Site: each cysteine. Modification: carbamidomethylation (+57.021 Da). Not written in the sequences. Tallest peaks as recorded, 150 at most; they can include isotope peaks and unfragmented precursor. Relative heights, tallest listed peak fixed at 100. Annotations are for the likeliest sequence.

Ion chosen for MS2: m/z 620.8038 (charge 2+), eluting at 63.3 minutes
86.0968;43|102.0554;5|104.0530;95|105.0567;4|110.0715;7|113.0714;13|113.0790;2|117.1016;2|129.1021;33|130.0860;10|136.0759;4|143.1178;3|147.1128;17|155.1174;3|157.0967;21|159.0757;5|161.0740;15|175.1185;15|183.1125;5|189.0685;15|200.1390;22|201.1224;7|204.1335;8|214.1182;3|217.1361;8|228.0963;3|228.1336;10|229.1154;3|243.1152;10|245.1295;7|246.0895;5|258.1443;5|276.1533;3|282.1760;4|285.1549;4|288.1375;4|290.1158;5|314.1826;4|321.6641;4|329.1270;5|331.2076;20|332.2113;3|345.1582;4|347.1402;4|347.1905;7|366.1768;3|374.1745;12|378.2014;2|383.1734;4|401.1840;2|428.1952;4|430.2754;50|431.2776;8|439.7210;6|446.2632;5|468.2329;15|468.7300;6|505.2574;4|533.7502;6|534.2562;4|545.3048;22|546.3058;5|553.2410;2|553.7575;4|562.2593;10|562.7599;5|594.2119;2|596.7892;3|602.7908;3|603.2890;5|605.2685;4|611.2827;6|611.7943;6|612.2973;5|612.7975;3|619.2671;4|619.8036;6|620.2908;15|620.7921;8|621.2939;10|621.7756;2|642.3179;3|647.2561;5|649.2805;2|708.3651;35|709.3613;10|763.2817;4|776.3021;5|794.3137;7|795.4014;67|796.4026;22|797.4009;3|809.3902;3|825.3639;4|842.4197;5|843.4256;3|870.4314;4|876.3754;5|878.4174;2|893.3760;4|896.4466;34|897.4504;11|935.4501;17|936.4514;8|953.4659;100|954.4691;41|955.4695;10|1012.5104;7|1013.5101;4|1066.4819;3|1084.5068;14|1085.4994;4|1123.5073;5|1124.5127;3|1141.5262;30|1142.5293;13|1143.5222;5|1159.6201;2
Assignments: 175.1185 (y1 +R); 331.2076 (y3 +GV); 430.2754 (y4 +V); 545.3048 (y5 +D); 708.3651 (y6 +Y); 795.4014 (y7 +S); 896.4466 (y8 +T); 953.4659 (y9 +G); 1084.5068 (y10 +M); 1141.5262 (y11 +G); 157.0967 (b2 +VG); 288.1375 (b3 +M); 345.1582 (b4 +G); 1066.4819 (b11); 314.1826 (y3-NH3); 439.7210 (y8-H2O++); 935.4501 (y9-H2O); 468.2329 (y9-H2O++); 533.7502 (y10-H2O++); 1123.5073 (y11-H2O); 562.2593 (y11-H2O++); 428.1952 (b5-H2O); 129.1021 (a2); 611.7943 (precursor-H2O++); 159.0757 (int. GT); 161.0740 (int. GM-CO); 189.0685 (int. GM); 246.0895 (int. GMG); 290.1158 (int. MGT); 347.1402 (int. GMGT); 104.0530 (M immonium); 136.0759 (Y immonium); 105.0567 (M immonium 13C); 332.2113 (y3 13C); 431.2776 (y4 13C); 468.7300 (y9-H2O++ 13C); 534.2562 (y10-H2O++ 13C); 546.3058 (y5 13C); 562.7599 (y11-H2O++ 13C); 612.2973 (precursor-H2O++ 13C); 612.7975 (precursor-H2O++ 13C2); 796.4026 (y7 13C); 797.4009 (y7 13C2); 897.4504 (y8 13C); 936.4514 (y9-H2O 13C); 954.4691 (y9 13C); 955.4695 (y9 13C2); 1124.5127 (y11-H2O 13C); 1142.5293 (y11 13C)
Candidate: VGMGTSYDVGVR (99%)
PTMs: none
Bonds covered: 10 of 11
Protein: Stage V sporulation protein AF (BATR1942_09970, A0ABM5LYJ0)
Species: Bacillus atrophaeus
Observed mass: 1239.593 Da
Order not shown by the fragments: G10-V11
Likely interfering peptide: KDM(ox)QDELLDLHDSVGK (3+), giving 147.1128 (y1); 204.1335 (y2); 505.2574 (y5); 642.3179 (y6); 870.4314 (y8); 876.3754 (b7)

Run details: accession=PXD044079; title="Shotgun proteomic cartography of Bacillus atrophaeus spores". Sampled organism(s): Bacillus atrophaeus ATCC 9372. Sample details: strain: ATCC 9372; material: spores; extract: SDS-PAGE single band, trypsin digest. Cleaved with trypsin. Mass spectrometer: Q Exactive HF.